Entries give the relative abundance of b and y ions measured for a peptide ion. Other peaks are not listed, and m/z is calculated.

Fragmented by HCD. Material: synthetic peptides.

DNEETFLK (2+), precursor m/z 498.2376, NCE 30
147.113: 819 <y1>
230.077: 569 <b2>
260.197: 549 <y2>
359.120: 120 <b3>
407.265: 390 <y3>
508.313: 929 <y4>
637.356: 749 <y5>
766.398: 999 <y6>

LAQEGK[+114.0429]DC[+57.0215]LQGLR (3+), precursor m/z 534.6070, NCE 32
175.119: 390 <y1>
185.128: 450 <b2>
288.203: 100 <y2>
313.187: 130 <b3>
345.224: 999 <y3>
473.283: 889 <y4>
552.285: 160 <y8^2+>
580.796: 290 <y9^2+>
586.367: 370 <y5>
645.317: 130 <y10^2+>
744.865: 200 <y12^2+>
746.398: 470 <y6>
861.425: 719 <y7>
1160.584: 210 <y9>
1289.627: 120 <y10>

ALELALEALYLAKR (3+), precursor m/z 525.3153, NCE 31
175.119: 120 <y1>
185.128: 999 <b2>
303.214: 60 <y2>
314.171: 709 <b3>
325.703: 40 <y5^2+>
374.251: 160 <y3>
382.245: 50 <y6^2+>
417.763: 130 <y7^2+>
427.255: 140 <b4>
482.285: 270 <y8^2+>
487.335: 190 <y4>
498.292: 80 <b5>
538.827: 460 <y9^2+>
574.345: 729 <y10^2+>
611.376: 20 <b6>
630.887: 609 <y11^2+>
650.398: 350 <y5>
695.409: 879 <y12^2+>
740.419: 30 <b7>
751.951: 50 <y13^2+>
763.482: 210 <y6>
834.520: 290 <y7>
963.562: 270 <y8>
1076.646: 100 <y9>
1147.683: 90 <y10>

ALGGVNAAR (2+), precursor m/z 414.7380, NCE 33
175.119: 70 <y1>
185.128: 140 <b2>
242.150: 10 <b3>
246.156: 20 <y2>
317.193: 30 <y3>
431.236: 140 <y4>
530.305: 40 <y5>
587.326: 100 <y6>
644.347: 999 <y7>
757.432: 20 <y8>

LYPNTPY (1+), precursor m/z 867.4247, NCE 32
182.081: 60 <y1>
277.155: 70 <b2>
279.134: 999 <y2>
374.207: 30 <b3>
380.182: 420 <y3>
589.298: 30 <b5>
591.277: 440 <y5>
754.341: 40 <y6>

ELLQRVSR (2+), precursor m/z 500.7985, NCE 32
175.119: 519 <y1>
243.134: 420 <b2>
259.164: 50 <y4^2+>
262.151: 200 <y2>
323.193: 40 <y5^2+>
356.218: 50 <b3>
361.219: 270 <y3>
379.735: 170 <y6^2+>
436.277: 999 <y7^2+>
640.378: 130 <b5>
645.379: 60 <y5>
739.446: 50 <b6>
758.463: 70 <y6>
826.478: 310 <b7>

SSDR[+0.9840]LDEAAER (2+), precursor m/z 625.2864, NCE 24
175.071: 120 <b2>
175.119: 90 <y1>
290.098: 120 <b3>
304.162: 130 <y2>
375.199: 210 <y3>
446.236: 260 <y4>
447.183: 150 <b4>
480.741: 70 <y8^2+>
538.254: 140 <y9^2+>
560.267: 80 <b5>
575.278: 280 <y5>
581.770: 30 <y10^2+>
675.294: 30 <b6>
690.305: 999 <y6>
803.389: 759 <y7>
875.374: 10 <b8>
946.411: 10 <b9>
960.474: 40 <y8>
1075.501: 40 <y9>

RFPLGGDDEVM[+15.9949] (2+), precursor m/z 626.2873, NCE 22
166.053: 999 <y1>
265.122: 260 <y2>
304.177: 130 <b2>
429.709: 10 <b8^2+>
494.230: 110 <b9^2+>
509.191: 20 <y4>
514.314: 140 <b4>
543.764: 100 <b10^2+>
571.335: 40 <b5>
628.357: 20 <b6>
681.240: 20 <y6>
738.261: 80 <y7>
743.383: 40 <b7>
858.410: 70 <b8>
948.398: 110 <y9>
987.453: 470 <b9>
1086.521: 959 <b10>